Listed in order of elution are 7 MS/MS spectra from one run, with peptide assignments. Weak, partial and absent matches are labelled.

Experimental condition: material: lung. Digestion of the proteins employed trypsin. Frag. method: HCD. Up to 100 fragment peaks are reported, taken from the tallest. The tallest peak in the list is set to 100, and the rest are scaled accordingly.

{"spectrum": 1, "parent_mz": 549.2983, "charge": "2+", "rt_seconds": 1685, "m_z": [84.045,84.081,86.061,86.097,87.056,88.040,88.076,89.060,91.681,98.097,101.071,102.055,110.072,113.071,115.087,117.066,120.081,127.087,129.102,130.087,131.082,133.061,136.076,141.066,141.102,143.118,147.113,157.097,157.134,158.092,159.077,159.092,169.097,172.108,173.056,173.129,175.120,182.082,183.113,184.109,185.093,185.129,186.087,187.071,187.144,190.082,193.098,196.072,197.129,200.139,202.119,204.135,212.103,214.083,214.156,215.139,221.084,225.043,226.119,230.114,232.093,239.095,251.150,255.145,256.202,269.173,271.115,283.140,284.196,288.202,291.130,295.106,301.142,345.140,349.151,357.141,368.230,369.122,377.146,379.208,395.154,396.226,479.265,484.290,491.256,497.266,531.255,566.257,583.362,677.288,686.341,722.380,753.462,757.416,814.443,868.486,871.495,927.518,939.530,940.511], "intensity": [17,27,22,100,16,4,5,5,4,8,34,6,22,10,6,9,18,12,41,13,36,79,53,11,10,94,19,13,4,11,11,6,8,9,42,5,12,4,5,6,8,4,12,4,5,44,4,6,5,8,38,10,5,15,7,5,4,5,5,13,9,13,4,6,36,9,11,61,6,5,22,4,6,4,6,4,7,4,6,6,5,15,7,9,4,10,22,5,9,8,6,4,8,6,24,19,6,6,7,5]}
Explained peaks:
147.11,y1 +K
484.29,y4 +SHL
583.36,y5 +V
753.46,y7 +GI
868.49,y8 +D
939.53,y9 +A
159.08,b1 +(+57.02)-T
230.11,b2 +A
345.14,b3 +D
129.10,y1-H2O
130.09,y1-NH3
368.23,y7-H2O++
212.10,b2-H2O
131.08,a1
202.12,a2
84.08,immonium K-NH3
86.10,immonium L/I
88.04,immonium D
110.07,immonium H
What it could be: {"(+57.02)-TADGIVSHLK": "40%"}

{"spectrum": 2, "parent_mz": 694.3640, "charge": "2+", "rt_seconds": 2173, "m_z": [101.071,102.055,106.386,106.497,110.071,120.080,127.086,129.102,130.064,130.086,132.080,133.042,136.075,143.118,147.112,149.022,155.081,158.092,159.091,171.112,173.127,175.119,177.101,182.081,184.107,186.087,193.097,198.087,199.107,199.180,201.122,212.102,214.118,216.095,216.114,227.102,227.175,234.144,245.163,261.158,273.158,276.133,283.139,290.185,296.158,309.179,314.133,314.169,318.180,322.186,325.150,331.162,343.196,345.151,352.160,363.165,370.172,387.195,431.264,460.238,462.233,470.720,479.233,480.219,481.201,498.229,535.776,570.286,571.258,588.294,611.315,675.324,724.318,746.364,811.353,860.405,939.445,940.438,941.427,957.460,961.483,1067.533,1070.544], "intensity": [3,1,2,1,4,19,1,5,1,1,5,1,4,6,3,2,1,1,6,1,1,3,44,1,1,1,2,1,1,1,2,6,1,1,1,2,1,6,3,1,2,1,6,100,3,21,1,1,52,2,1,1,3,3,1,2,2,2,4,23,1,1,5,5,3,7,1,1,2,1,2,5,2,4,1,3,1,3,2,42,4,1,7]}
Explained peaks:
147.11,y1 +K
234.14,y2 +S
460.24,y4 +PE
588.29,y5 +Q
675.32,y6 +S
746.36,y7 +A
860.41,y8 +N
957.46,y9 +P
479.23,y9++
1070.54,y10 +I
535.78,y10++
318.18,b2 +(+57.02)-FL
431.26,b3 +I
129.10,y1-H2O
130.09,y1-NH3
570.29,y5-H2O
939.45,y9-H2O
940.44,y9-NH3
470.72,y9-NH3++
177.10,a1
290.19,a2
158.09,int(NA-CO)
184.11,int(PN-CO)
186.09,int(NA)
198.09,int(SQ-H2O)
199.11,int(PE-CO)
199.18,int(LI-CO)
212.10,int(PN)
216.10,int(SQ)
227.10,int(PE)
227.18,int(LI)
283.14,int(PNA)
314.13,int(PES)
370.17,int(PNAS)
498.23,int(PNASQ)
101.07,immonium Q
102.06,immonium E
120.08,immonium F
What it could be: {"(+57.02)-FLIPNASQPESK": "65%"}

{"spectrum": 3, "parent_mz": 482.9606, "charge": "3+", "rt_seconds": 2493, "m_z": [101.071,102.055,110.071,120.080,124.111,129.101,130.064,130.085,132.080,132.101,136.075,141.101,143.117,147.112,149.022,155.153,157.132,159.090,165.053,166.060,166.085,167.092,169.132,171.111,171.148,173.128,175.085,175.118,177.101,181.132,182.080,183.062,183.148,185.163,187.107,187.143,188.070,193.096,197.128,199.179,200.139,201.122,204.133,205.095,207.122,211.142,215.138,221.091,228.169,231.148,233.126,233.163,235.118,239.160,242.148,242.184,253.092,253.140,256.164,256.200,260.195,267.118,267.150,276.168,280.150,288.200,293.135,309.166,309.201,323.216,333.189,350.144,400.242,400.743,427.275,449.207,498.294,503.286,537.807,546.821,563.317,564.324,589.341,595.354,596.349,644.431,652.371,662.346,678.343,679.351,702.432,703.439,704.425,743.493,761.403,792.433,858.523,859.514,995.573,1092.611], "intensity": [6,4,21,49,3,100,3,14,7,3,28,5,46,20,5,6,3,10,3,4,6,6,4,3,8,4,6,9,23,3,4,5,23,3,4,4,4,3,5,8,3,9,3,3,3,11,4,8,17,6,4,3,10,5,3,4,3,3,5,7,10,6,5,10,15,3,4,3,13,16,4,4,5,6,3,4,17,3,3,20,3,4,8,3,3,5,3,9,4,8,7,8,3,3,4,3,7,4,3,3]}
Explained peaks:
147.11,y1 +K
260.20,y2 +L
187.14,y3++ +I
644.43,y6 +GLT
743.49,y7 +V
858.52,y8 +D
995.57,y9 +H
498.29,y9++
546.82,y10++ +P
596.35,y11++ +V
256.16,b2 +(+57.02)-VV
589.34,b5 +VPH
130.09,y1-NH3
242.18,y2-H2O
129.10,a1
228.17,a2
350.14,int(PHD)
110.07,immonium H
What it could be: {"(+57.02)-VVVPHDVGLTILK": "70%"}

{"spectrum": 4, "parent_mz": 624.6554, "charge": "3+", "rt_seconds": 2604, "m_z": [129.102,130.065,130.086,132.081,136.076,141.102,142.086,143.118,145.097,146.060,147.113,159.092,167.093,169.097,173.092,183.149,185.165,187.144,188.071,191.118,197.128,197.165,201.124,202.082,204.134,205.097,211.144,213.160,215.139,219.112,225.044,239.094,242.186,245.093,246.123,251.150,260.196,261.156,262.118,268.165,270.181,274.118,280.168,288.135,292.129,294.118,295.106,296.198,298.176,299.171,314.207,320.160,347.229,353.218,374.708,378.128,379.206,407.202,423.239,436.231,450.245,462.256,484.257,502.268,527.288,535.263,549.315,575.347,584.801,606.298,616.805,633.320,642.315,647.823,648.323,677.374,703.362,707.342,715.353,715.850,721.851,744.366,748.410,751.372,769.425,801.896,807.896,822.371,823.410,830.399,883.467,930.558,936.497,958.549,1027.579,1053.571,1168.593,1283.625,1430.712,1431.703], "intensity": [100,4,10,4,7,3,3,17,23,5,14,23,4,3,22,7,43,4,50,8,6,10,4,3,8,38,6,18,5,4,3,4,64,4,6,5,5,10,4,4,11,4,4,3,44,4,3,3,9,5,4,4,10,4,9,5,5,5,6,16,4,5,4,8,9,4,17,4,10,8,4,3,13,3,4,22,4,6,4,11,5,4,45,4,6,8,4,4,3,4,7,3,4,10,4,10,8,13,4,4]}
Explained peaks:
147.11,y1 +K
260.20,y2 +L
347.23,y3 +S
462.26,y4 +D
1283.63,y11
642.32,y11++
715.85,y12++ +F
751.37,y13++ +A
801.90,y14++ +T
270.18,b2 +(+57.02)-VI
130.09,y1-NH3
707.34,y12-NH3++
353.22,b3-H2O
129.10,a1
242.19,a2
320.16,int(TAF)
What it could be: {"(+57.02)-VITAFNDDLNHLDSLK": "35%"}

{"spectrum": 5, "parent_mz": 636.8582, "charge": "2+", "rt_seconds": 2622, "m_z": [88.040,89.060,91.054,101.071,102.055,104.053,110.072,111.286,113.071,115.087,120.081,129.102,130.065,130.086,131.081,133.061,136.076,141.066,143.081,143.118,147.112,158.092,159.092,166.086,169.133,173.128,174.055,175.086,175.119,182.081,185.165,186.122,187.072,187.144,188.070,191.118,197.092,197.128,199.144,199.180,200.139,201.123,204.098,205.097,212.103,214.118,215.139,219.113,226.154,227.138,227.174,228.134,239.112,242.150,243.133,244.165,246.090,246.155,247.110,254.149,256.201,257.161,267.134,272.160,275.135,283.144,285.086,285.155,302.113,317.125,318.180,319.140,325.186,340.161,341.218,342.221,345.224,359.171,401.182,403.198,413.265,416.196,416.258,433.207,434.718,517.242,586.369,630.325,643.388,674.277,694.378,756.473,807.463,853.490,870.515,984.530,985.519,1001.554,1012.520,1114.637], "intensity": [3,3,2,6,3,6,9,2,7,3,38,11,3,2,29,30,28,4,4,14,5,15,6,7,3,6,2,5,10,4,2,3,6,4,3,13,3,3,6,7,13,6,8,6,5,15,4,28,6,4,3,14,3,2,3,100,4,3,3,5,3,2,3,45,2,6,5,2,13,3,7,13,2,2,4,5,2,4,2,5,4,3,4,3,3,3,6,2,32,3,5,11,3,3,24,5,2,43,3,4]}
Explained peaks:
175.12,y1 +R
246.16,y2 +A
345.22,y3 +V
416.26,y4 +A
586.37,y6 +GL
643.39,y7 +G
756.47,y8 +L
870.52,y9 +N
1001.55,y10 +M
1114.64,y11 +L
272.16,b2 +(+57.02)-TL
403.20,b3 +M
517.24,b4 +N
630.33,b5 +L
158.09,y1-NH3
853.49,y9-NH3
984.53,y10-NH3
254.15,b2-H2O
131.08,a1
244.17,a2
200.14,int(NL-CO)
228.13,int(NL)
242.15,int(GLA)
246.09,int(MN)
285.16,int(NLG)
341.22,int(LGGL)
416.20,int(MNLG)
104.05,immonium M
What it could be: {"(+57.02)-TLMNLGGLAVAR": "80%"}

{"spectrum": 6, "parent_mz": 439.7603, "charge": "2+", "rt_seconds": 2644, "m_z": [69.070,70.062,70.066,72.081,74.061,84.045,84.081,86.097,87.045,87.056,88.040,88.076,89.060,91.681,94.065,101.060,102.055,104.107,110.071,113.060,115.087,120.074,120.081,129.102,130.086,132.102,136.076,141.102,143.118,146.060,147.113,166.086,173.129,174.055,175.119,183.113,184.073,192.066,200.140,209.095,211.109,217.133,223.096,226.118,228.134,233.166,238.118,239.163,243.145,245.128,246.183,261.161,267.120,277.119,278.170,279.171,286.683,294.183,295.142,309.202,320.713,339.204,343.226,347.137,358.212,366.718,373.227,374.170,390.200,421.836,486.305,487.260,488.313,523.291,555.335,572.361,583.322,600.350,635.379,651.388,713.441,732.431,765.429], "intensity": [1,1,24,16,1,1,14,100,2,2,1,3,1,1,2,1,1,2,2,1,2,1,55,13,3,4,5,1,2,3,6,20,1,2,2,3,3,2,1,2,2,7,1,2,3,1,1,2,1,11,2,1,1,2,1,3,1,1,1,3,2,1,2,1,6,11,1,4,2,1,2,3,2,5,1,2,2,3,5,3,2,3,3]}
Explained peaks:
166.09,y1 +F
279.17,y2 +L
523.29,y4 +PF
651.39,y5 +K
765.43,y6 +N
228.13,b2 +LN
600.35,b5 +KPF
713.44,b6 +L
261.16,y2-H2O
211.11,b2-NH3
339.20,b3-NH3
583.32,b5-NH3
200.14,a2
217.13,int(PF-CO)
243.15,int(NK)
245.13,int(PF)
358.21,int(PFL)
486.31,int(KPFL)
70.07,immonium P
84.08,immonium K-NH3
86.10,immonium L/I
87.06,immonium N
120.08,immonium F
What it could be: {"LNKPFLF": "20%", "LNKPFIF": "20%"}

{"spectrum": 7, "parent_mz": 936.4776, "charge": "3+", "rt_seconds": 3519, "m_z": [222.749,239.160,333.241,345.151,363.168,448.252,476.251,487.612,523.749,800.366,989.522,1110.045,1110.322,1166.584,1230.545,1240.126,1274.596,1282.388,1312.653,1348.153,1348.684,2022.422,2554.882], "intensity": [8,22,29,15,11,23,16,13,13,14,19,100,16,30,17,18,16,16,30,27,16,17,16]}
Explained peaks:
989.52,y9
1110.05,y19++
1166.58,y20++ +L
1240.13,y21++ +F
476.25,b5
448.25,a5
363.17,int(AGSF)
What it could be: {"IAGSFLPFLDEDRLEDLGVSSLEER": "20%", "LLTM(+15.99)VSAQ(+0.98)HAFPGTLLPDDQSQKHR": "10%", "LLTM(+15.99)VSAQHAFPGTLLPDDQSQ(+0.98)KHR": "10%", "LLTM(+15.99)VSAQHAFPGTLLPDDQSQKHR picked at isotope +1": "10%"}